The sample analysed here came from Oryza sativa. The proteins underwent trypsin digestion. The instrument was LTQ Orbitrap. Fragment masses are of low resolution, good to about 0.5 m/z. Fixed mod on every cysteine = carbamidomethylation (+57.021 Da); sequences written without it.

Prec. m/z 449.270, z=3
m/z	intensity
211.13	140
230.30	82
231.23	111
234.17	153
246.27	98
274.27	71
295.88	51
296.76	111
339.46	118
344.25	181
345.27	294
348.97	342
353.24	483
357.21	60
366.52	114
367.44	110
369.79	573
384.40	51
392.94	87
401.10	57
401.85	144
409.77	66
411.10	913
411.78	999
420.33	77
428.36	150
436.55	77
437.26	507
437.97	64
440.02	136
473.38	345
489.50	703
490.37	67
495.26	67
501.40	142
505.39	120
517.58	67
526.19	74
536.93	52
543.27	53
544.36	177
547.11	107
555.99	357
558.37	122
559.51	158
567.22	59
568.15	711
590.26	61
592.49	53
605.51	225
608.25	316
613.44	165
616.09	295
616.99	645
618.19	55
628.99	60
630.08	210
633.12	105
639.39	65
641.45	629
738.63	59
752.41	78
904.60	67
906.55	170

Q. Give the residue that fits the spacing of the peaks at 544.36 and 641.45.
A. The peaks are 97.09 apart, matching proline (P) with residue mass 97.05.

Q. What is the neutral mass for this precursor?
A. A neutral mass of 1344.788 Da follows from (m/z − 1.00728) × 3.

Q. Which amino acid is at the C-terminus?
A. R = arginine.

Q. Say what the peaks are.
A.
- 274.27: y(2) +VR
- 345.27: y(3) +A
- 473.38: y(4) +Q
- 544.36: y(5) +A
- 641.45: y(6) +P
- 369.79: y(7)^2 +P
- 906.55: y(9) +PA
- 568.15: y(11)^2 +TK
- 616.99: y(12)^2 +P
- 411.78: y(12)^3
- 211.13: b(2) +LP
- 353.24: b(7)^2
- 401.85: b(8)^2 +P
- 437.26: b(9)^2 +A
- 501.40: b(10)^2 +Q
- 536.93: b(11)^2 +A
- 559.51: y(11)-H2O^2
- 344.25: b(7)-H2O^2
- 392.94: b(8)-H2O^2
- 428.36: b(9)-H2O^2

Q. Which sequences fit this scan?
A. LPTKPAPPAQAVR
Assignment confidence: almost certain
Also possible: none found

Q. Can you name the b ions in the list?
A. b2, b7, b8, b9, b10 and b11.